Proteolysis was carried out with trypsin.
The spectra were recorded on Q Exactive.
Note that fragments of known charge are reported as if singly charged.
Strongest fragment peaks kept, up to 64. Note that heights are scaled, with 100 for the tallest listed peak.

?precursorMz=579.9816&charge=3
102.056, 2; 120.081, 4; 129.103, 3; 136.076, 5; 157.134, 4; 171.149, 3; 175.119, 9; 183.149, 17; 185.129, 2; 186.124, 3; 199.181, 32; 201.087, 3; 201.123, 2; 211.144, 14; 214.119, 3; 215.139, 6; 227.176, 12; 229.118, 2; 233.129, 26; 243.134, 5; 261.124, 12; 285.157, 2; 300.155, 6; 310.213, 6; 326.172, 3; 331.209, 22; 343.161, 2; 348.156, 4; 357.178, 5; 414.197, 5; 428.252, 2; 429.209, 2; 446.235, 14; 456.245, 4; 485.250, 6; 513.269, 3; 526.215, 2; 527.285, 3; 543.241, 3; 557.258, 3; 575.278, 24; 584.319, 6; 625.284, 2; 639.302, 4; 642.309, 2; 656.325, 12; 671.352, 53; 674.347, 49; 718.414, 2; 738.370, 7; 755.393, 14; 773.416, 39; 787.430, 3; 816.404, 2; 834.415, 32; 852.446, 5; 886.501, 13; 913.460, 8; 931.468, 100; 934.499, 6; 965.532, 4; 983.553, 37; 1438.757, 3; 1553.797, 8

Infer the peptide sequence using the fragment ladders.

The neutral mass is 1736.923 Da for the 3+ precursor at m/z 579.9816.

Take water plus a proton (19.018) as the start and read the y series from the C-terminus:
y1 175.119: +156.101 = R
y? 331.209: +156.090 = possibly R, or G + V (order not shown)
y? 446.235: +115.026 = D
y? 575.278: +129.043 = E
y? 674.347: +99.069 = V
y? 773.416: +99.069 = V
y? 886.501: +113.085 = L/I
y? 983.553: +97.052 = P
Final y -> MH+: 754.38 = a stretch of undetermined residues

b ladder, starting at 1.007 for a proton, read from the N-terminus:
b2 243.134: +242.127 = possibly E + L/I, or K + N (order not shown)
b3 357.178: +114.044 = N
b4 456.245: +99.067 = V
b5 527.285: +71.040 = A
b6 656.325: +129.040 = E
b7 755.393: +99.068 = V
b8 852.446: +97.053 = P
b9 965.532: +113.086 = L/I

Combined: <gap 242.127>NVAEVPLVVED<gap 156.090>R. These steps give only the mass of each gap. L = Leu or Ile.

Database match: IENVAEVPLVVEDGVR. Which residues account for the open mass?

242.127 = IE (calculated 242.127)
156.090 = GV (calculated 156.090)
Peptide mass: 1736.931 Da (calculated).

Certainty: firm
Peak assignments:
| m/z | ion |
|---|---|
| 102.056 | immonium E |
| 175.119 | y1+ |
| 183.149 | internal PL-CO |
| 186.124 | internal NV-CO |
| 201.087 | internal AE |
| 201.123 | internal EV-CO |
| 211.144 | internal PL |
| 214.119 | internal NV |
| 215.139 | a2+ |
| 229.118 | internal EV |
| 243.134 | b2+ |
| 285.157 | internal NVA |
| 300.155 | internal VAE |
| 310.213 | internal VPL |
| 326.172 | internal EVP |
| 331.209 | y3+ |
| 343.161 | internal ENV |
| 357.178 | b3+ |
| 414.197 | internal ENVA |
| 428.252 | a4+ |
| 429.209 | y4-NH3+ |
| 446.235 | y4+ |
| 456.245 | b4+ |
| 527.285 | b5+ |
| 575.278 | y5+ |
| 639.302 | b6-NH3+ |
| 656.325 | b6+ |
| 674.347 | y6+ |
| 738.370 | b7-NH3+ |
| 755.393 | b7+ |
| 773.416 | y7+ |
| 852.446 | b8+ |
| 886.501 | y8+ |
| 965.532 | b9+ |
| 983.553 | y9+ |